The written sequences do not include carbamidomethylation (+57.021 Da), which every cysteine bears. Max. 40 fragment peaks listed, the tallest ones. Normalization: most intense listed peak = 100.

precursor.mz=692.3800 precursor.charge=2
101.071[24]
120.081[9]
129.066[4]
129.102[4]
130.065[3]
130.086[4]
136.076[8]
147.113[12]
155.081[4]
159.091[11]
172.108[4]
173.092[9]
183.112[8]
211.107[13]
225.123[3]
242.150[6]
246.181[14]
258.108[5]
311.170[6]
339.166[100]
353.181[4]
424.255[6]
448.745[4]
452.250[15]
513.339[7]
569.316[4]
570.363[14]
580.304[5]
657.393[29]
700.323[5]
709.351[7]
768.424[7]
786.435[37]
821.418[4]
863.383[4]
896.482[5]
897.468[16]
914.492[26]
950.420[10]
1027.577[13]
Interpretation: Q(+0.98)VQLQESGPGLVK
Estimated confidence: high, 98%
Could also be: nothing close
Theoretical neutral mass: 1382.7405 Da
Share of listed intensity explained: 79%
Backbone bonds with an ion: 8 of 12
Measured neutral mass: 1382.745 Da
Order taken from the database: Q1-Q3, P9-L11
Interpreted peaks:
ion	m/z
immonium Q	101.071
y1-H2O	129.102
y1-NH3	130.086
y1	147.113
GP internal	155.081
b2-H2O	211.107
QL internal	242.150
y2	246.181
QE internal	258.108
b3-H2O	339.166
y9-H2O^2+	448.745
b4-H2O	452.250
y5	513.339
y11-H2O^2+	569.316
y6	570.363
b5-H2O	580.304
y7	657.393
b6-H2O	709.351
y8-H2O	768.424
y8	786.435
y9-H2O	896.482
y9-NH3	897.468
y9	914.492
y10	1027.577

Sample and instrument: Sample species: Homo sapiens. The sample: material: serum antibodies; clinical group: pemphigus; extract: desmoglein affinity column unbound fraction; method: LC-MS/MS, Q Exactive Plus. Fragmentation | HCD.